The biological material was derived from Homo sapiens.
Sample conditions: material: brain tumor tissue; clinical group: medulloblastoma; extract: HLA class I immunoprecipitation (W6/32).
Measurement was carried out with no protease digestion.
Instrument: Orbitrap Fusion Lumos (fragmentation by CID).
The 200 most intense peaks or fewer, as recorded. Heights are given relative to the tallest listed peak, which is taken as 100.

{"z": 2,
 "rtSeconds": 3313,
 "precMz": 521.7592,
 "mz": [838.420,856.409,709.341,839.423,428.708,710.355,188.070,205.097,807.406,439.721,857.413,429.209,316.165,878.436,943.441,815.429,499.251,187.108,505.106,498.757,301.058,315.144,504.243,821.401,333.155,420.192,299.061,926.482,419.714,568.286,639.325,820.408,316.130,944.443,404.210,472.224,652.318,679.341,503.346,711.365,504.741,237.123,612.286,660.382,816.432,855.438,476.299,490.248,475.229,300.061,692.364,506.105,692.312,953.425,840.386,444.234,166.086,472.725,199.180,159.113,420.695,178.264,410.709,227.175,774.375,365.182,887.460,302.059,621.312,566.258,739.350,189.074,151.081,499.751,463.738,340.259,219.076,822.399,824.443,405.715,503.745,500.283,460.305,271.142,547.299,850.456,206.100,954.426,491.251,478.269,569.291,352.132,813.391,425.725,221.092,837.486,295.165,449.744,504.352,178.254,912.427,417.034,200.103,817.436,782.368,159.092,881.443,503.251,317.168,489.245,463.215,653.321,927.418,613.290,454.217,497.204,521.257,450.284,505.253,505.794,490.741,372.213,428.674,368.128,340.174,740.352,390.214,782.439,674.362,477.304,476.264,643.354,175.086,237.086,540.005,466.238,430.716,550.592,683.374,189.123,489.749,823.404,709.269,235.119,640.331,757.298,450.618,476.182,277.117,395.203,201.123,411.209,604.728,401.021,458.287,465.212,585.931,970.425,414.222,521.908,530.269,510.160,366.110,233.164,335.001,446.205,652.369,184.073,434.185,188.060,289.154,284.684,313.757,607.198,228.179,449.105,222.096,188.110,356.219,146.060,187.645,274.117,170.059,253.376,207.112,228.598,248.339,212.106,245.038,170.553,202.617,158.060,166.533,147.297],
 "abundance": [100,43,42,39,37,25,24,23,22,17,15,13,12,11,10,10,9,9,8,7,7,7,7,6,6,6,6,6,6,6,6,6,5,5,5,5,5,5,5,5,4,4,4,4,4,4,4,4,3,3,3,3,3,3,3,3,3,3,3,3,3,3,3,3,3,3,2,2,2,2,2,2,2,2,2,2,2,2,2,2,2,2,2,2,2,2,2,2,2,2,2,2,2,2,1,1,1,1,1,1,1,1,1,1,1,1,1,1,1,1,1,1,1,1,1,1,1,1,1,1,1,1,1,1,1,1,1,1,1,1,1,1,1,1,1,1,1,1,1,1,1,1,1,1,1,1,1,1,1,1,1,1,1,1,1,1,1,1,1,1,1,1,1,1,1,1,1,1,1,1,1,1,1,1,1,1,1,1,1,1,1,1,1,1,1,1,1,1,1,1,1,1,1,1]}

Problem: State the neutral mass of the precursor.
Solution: 1041.504 Da [(m/z − 1.00728) × 2].

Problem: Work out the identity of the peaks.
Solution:
- 205.097: y1 +W
- 333.155: y2 +Q
- 475.229: y4 +AA
- 612.286: y5 +H
- 709.341: y6 +P
- 856.409: y7 +F
- 428.708: y7²⁺
- 943.441: y8 +S
- 472.224: y8²⁺
- 187.108: b2 +VS
- 568.286: b5 +FPH
- 639.325: b6 +A
- 710.355: b7 +A
- 838.420: b8 +Q
- 419.714: b8²⁺
- 315.144: y2-H2O
- 316.130: y2-NH3
- 692.312: y6-NH3
- 420.192: y7-NH3²⁺
- 463.215: y8-H2O²⁺
- 316.165: b3-H2O
- 621.312: b6-H2O
- 820.408: b8-H2O
- 821.401: b8-NH3
- 410.709: b8-H2O²⁺
- 159.113: a2
- 200.103: internal-AQ
- 235.119: internal-PH
- 271.142: internal-AAQ
- 505.253: internal-PHAAQ
- 159.092: W immonium
- 206.100: y1+i
- 317.168: b3-H2O+i
- 411.209: b8-H2O²⁺+i
- 420.695: y7-NH3²⁺+i
- 429.209: y7²⁺+i
- 472.725: y8²⁺+i
- 569.291: b5+i
- 613.290: y5+i
- 640.331: b6+i
- 711.365: b7+i
- 822.399: b8-NH3+i
- 823.404: b8-NH3+2i
- 839.423: b8+i
- 857.413: y7+i
- 944.443: y8+i

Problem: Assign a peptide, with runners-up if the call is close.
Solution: {"VSFPHAAQW": "secure, 99%"}

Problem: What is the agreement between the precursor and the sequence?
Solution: The calculated value is m/z 521.7589, and the resulting error is +0.6 ppm.

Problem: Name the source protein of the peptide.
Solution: Macrosialin (CD68, P34810), residues 247 to 255.

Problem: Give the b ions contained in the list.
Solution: b2, b5, b6, b7 and b8.